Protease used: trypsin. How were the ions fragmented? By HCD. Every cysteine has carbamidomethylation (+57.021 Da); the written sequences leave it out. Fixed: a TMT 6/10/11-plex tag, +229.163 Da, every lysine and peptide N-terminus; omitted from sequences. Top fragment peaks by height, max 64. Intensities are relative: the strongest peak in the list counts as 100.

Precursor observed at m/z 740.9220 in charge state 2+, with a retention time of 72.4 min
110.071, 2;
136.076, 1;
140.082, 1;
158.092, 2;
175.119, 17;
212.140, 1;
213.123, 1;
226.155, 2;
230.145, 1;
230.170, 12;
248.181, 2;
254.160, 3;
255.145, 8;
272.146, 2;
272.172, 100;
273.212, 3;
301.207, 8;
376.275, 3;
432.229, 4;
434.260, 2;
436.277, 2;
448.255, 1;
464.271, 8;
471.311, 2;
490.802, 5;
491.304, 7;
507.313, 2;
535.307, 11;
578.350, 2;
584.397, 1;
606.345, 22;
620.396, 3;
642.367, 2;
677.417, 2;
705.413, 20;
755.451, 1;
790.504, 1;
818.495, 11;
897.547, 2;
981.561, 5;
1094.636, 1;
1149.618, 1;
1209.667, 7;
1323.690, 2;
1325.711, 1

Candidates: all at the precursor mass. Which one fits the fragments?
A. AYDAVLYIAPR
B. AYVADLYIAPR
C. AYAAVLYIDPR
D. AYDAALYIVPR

(C)
Matches (b and y ions) = 5 for A, 5 for B, 11 for C and 5 for D.

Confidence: 99%
Fragment ions:
immonium Y: 136.076
y1-NH3: 158.092
y1: 175.119
cleaved tag: 230.170
y2-H2O: 254.160
y2-NH3: 255.145
y2: 272.172
a1: 273.212
b1: 301.207
a2: 436.277
b2: 464.271
a3: 507.313
b3: 535.307
a4: 578.350
b4: 606.345
a5: 677.417
b5: 705.413
a6: 790.504
b6: 818.495
b7: 981.561
b8: 1094.636
b9: 1209.667